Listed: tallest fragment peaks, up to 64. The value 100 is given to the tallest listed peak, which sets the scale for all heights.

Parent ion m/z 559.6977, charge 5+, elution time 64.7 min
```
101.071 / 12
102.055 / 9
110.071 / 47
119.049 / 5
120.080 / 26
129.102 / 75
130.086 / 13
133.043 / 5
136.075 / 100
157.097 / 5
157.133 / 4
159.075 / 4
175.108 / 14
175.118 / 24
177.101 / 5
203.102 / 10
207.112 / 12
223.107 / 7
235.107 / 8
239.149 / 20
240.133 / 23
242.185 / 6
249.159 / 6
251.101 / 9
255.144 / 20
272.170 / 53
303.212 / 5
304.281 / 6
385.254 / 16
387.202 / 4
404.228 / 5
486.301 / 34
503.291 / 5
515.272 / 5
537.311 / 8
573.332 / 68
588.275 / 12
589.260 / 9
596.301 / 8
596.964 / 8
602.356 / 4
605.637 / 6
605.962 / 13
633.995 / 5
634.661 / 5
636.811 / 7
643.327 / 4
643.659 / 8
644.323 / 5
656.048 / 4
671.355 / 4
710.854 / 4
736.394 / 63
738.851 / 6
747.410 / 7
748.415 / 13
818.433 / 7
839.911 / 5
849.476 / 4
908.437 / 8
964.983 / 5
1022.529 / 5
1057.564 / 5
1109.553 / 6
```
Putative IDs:
* QKFSDLKLNGPQDHSHLLYSTIPR, probability 0.90
Modifications: none; Monoisotopic mass: 2793.4562 Da; Precursor error: -1.5 ppm; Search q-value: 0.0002; Precursor neutral mass: 2793.452 Da; Residues whose order the peaks leave open: Q1-F3, S4-L17
What each peak is:
101.071 a1
110.071 imm. H
120.080 b2-H2O++
136.075 imm. Y
175.118 y1
207.112 FS-CO internal
223.107 YS-CO internal
235.107 FS internal
239.149 b2-H2O
240.133 b2-NH3
242.185 LK internal
251.101 YS internal
255.144 y2-NH3
272.170 y2
385.254 y3
387.202 b3-NH3
404.228 b3
486.301 y4
573.332 y5
588.275 b5-H2O
589.260 b5-NH3
736.394 y6
839.911 b15-NH3++
849.476 y7
908.437 b16-NH3++
964.983 b17-NH3++
1057.564 b9-NH3

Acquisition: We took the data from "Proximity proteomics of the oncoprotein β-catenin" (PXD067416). The sample is from Homo sapiens. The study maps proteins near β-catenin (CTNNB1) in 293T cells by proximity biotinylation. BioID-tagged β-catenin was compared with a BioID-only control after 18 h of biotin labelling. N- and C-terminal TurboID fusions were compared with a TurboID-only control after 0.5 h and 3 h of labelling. Proteins were proteolysed with trypsin. Instrument: LTQ Orbitrap Velos, HCD.